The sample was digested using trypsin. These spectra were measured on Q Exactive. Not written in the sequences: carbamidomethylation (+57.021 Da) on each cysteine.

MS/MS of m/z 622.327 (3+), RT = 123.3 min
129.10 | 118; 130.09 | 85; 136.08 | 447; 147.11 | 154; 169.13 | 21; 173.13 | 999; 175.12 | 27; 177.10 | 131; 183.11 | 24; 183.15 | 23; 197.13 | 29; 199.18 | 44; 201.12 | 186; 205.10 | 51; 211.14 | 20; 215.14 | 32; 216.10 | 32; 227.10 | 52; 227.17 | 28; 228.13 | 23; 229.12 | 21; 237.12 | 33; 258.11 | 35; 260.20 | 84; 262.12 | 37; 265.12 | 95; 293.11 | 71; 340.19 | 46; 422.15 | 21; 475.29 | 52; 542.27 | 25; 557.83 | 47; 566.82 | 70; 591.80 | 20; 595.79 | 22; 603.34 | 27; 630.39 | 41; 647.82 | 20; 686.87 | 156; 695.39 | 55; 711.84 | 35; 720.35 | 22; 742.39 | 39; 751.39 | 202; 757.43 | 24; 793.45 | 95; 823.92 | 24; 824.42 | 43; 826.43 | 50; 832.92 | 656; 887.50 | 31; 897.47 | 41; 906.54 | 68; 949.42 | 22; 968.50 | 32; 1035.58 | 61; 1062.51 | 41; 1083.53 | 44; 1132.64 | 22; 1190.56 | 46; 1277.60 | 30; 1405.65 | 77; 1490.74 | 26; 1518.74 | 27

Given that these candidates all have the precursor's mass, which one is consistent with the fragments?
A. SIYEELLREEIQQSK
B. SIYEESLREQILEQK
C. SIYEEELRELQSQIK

C (SIYEEELRELQSQIK). Matches among the b and y ions: 6 for A, 7 for B and 9 for C.

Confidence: secure
Ions assigned: y1-H2O at 129.10, y1-NH3 at 130.09, Y immonium at 136.08, y1 at 147.11, a2 at 173.13, b2-H2O at 183.11, b2 at 201.12, int. QS at 216.10, y2 at 260.20, int. YE-CO at 265.12, int. YE at 293.11, int. YEE at 422.15, y4 at 475.29, y9^2+ at 557.83, y5 at 603.34, y11^2+ at 686.87, y12-H2O^2+ at 742.39, y12^2+ at 751.39, y13-H2O^2+ at 823.92, y13-NH3^2+ at 824.42, y13^2+ at 832.92